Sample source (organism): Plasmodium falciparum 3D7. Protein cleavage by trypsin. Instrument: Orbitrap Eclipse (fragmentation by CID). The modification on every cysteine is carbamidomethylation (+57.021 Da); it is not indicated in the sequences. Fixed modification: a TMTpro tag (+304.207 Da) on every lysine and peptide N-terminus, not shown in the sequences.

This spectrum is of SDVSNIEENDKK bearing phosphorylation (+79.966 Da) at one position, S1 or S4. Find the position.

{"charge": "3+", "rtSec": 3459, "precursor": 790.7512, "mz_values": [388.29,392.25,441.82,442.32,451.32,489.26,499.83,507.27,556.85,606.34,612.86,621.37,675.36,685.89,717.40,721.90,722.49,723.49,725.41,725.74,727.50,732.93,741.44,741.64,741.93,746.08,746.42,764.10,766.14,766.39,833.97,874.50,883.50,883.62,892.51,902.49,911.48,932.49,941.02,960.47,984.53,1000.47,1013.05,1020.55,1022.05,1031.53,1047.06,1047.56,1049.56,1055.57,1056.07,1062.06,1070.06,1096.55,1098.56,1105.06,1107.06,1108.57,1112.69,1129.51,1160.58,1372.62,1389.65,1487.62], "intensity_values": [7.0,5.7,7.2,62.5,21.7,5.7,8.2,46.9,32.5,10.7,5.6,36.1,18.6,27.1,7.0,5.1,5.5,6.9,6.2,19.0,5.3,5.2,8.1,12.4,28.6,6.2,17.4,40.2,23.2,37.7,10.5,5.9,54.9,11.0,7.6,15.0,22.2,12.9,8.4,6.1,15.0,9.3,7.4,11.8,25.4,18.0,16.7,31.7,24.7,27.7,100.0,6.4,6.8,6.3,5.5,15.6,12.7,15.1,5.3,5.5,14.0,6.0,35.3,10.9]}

S4 is the modified position, so the peptide reads SDVS[+79.9663]NIEENDKK. A fit to b2 at 507.27, b3 at 606.34 and y10^2 at 932.49 is obtained with S4 and not with S1.

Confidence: almost certain
Matched peaks: b1 at 392.25, y2^2 at 442.32, y1 at 451.32, b2-H2O at 489.26, y3^2 at 499.83, b2 at 507.27, y4^2 at 556.85, b3 at 606.34, y5-NH3^2 at 612.86, y5^2 at 621.37, b4-H3PO4 at 675.36, y6^2 at 685.89, y9-H3PO4^2 at 833.97, y10-H3PO4^2 at 883.50, y2 at 883.62, b6-H3PO4 at 902.49, b11-H3PO4^2 at 911.48, y10^2 at 932.49, y11-H3PO4^2 at 941.02, b11^2 at 960.47, b6 at 1000.47, b7-H3PO4 at 1031.53, y4 at 1112.69, b7 at 1129.51, b8-H3PO4 at 1160.58, b10-H3PO4 at 1389.65, b10 at 1487.62